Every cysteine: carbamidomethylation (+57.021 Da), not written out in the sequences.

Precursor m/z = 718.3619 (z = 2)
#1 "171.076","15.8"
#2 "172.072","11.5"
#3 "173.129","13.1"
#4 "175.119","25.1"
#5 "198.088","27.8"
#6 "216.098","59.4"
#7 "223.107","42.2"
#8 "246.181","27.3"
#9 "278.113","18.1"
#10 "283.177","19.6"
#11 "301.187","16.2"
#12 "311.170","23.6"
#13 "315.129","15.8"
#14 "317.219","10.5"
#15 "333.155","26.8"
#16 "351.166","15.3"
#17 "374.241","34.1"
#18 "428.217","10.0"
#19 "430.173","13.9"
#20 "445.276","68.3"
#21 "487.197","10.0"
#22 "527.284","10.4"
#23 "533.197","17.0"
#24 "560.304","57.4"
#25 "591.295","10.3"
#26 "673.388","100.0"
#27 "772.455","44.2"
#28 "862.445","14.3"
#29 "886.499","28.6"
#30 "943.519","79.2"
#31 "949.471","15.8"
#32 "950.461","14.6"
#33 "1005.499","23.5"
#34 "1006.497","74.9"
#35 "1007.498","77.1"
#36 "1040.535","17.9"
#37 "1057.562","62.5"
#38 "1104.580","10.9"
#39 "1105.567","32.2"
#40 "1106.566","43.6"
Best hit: AGSYNGNVLDAGAVK 99%
Modifications: none
Monoisotopic mass: 1434.7103 Da
Error: -0.7 ppm
Cleavages seen: 11 of 14
From protein: Large ribosomal subunit protein uL10 (rplJ, Q1LI18)
Location: 109-123
Organism: Cupriavidus metallidurans
Residues the ladder does not order: A1-S3, V14-K15
Labelled peaks:
#1 "171.076","15.8" = ?
#2 "172.072","11.5" = internal NG
#3 "173.129","13.1" = ?
#4 "175.119","25.1" = ?
#5 "198.088","27.8" = b3-H2O
#6 "216.098","59.4" = b3
#7 "223.107","42.2" = ?
#8 "246.181","27.3" = y2
#9 "278.113","18.1" = internal YN
#10 "283.177","19.6" = ?
#11 "301.187","16.2" = ?
#12 "311.170","23.6" = ?
#13 "315.129","15.8" = internal DAGA
#14 "317.219","10.5" = y3
#15 "333.155","26.8" = ?
#16 "351.166","15.3" = ?
#17 "374.241","34.1" = y4
#18 "428.217","10.0" = ?
#19 "430.173","13.9" = ?
#20 "445.276","68.3" = y5
#21 "487.197","10.0" = ?
#22 "527.284","10.4" = ?
#23 "533.197","17.0" = b6-NH3
#24 "560.304","57.4" = y6
#25 "591.295","10.3" = ?
#26 "673.388","100.0" = y7
#27 "772.455","44.2" = y8
#28 "862.445","14.3" = ?
#29 "886.499","28.6" = y9
#30 "943.519","79.2" = y10
#31 "949.471","15.8" = ?
#32 "950.461","14.6" = ?
#33 "1005.499","23.5" = ?
#34 "1006.497","74.9" = ?
#35 "1007.498","77.1" = ?
#36 "1040.535","17.9" = y11-NH3
#37 "1057.562","62.5" = y11
#38 "1104.580","10.9" = ?
#39 "1105.567","32.2" = ?
#40 "1106.566","43.6" = ?

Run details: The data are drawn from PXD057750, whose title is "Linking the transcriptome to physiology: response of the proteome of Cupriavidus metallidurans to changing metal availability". The sample was taken from Cupriavidus metallidurans CH34. Experimental condition: medium: Tris-buffered mineral salt medium with sodium gluconate. The peptides result from digestion with trypsin. The fragmentation method was HCD, and the measurements were made on Orbitrap Exploris 480.